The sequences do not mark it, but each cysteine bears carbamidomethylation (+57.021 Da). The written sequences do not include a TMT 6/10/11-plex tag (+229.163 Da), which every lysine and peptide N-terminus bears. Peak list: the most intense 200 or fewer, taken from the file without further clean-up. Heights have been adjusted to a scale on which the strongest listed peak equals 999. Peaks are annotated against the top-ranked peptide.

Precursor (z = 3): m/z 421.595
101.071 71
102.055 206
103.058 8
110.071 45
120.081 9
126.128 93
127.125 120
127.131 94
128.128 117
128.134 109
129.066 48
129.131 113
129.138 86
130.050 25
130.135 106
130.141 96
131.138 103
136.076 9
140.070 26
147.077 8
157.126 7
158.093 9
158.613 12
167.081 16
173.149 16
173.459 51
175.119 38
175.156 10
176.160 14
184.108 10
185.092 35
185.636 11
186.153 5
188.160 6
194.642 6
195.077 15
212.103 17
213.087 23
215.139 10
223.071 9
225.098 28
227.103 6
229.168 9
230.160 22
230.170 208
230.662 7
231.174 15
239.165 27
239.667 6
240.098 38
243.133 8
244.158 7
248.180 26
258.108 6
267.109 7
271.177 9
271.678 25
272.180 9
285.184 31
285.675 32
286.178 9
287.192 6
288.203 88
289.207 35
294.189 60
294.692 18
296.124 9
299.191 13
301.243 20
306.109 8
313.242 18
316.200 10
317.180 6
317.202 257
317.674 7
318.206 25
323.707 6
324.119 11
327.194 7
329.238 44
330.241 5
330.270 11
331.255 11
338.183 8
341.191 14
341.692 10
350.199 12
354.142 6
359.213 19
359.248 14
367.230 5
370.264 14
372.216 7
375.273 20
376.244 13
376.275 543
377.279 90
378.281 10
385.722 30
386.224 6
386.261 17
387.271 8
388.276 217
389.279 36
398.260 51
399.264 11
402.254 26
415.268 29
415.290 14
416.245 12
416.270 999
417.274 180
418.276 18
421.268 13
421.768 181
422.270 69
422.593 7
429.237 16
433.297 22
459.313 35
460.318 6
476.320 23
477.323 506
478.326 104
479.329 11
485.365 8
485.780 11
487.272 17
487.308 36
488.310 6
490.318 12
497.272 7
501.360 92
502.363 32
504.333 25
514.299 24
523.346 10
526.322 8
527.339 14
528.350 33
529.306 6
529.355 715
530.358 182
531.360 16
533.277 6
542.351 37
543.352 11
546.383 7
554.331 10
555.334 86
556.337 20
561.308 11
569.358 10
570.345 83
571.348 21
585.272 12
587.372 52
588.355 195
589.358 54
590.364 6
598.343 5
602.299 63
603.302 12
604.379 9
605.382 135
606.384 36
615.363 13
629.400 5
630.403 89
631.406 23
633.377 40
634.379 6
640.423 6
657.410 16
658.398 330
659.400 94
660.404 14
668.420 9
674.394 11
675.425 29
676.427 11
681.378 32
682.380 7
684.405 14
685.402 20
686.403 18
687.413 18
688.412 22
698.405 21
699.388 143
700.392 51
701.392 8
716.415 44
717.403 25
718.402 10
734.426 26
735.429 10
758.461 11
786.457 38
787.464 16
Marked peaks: [(376.275, "y1"), (477.323, "y2"), (239.165, "y2²⁺"), (605.382, "y3"), (734.426, "y4"), (317.202, "b1"), (416.270, "b2"), (529.355, "b3"), (658.398, "b4"), (786.457, "b5"), (359.248, "y1-NH3"), (459.313, "y2-H2O"), (230.160, "y2-H2O²⁺"), (587.372, "y3-H2O"), (588.355, "y3-NH3"), (294.189, "y3-H2O²⁺"), (716.415, "y4-H2O"), (717.403, "y4-NH3"), (398.260, "b2-H2O"), (388.276, "a2"), (501.360, "a3"), (630.403, "a4"), (758.461, "a5"), (215.139, "internal LE-CO"), (240.098, "internal EQ-H2O"), (243.133, "internal LE"), (258.108, "internal EQ"), (101.071, "immonium Q"), (102.055, "immonium E"), (230.170, "whole tag"), (126.128, "reporter"), (127.125, "reporter"), (127.131, "reporter"), (128.128, "reporter"), (128.134, "reporter"), (129.131, "reporter"), (129.138, "reporter"), (130.135, "reporter"), (130.141, "reporter"), (131.138, "reporter"), (103.058, "immonium E M+1"), (230.662, "y2-H2O²⁺ M+1"), (231.174, "whole tag M+1"), (239.667, "y2²⁺ M+1"), (294.692, "y3-H2O²⁺ M+1"), (318.206, "b1 M+1"), (377.279, "y1 M+1"), (378.281, "y1 M+2"), (389.279, "a2 M+1"), (399.264, "b2-H2O M+1"), (417.274, "b2 M+1"), (418.276, "b2 M+2"), (460.318, "y2-H2O M+1"), (478.326, "y2 M+1"), (479.329, "y2 M+2"), (502.363, "a3 M+1"), (530.358, "b3 M+1"), (531.360, "b3 M+2"), (589.358, "y3-NH3 M+1"), (590.364, "y3-NH3 M+2"), (606.384, "y3 M+1"), (631.406, "a4 M+1"), (659.400, "b4 M+1"), (660.404, "b4 M+2"), (718.402, "y4-NH3 M+1"), (735.429, "y4 M+1"), (787.464, "b5 M+1")]
Match: SVLEQTK (99%)
Mods: only the fixed ones
Calculated monoisotopic mass: 1261.7647 Da
Explained intensity: 72%
Cleavages seen: 6 of 6
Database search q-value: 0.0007
Protein: Heat shock 70 kDa protein 4 (HSPA4, P34932)

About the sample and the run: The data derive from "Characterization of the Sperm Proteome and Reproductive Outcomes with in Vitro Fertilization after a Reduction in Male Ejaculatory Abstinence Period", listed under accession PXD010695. Sample source (organism): Homo sapiens. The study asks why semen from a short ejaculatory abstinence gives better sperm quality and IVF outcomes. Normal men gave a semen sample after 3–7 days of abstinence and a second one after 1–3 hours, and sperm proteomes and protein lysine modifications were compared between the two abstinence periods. The sample: material: sperm from semen; clinical group: normal. enzyme=trypsin. Fragment spectra were generated by HCD and measured on Orbitrap Fusion.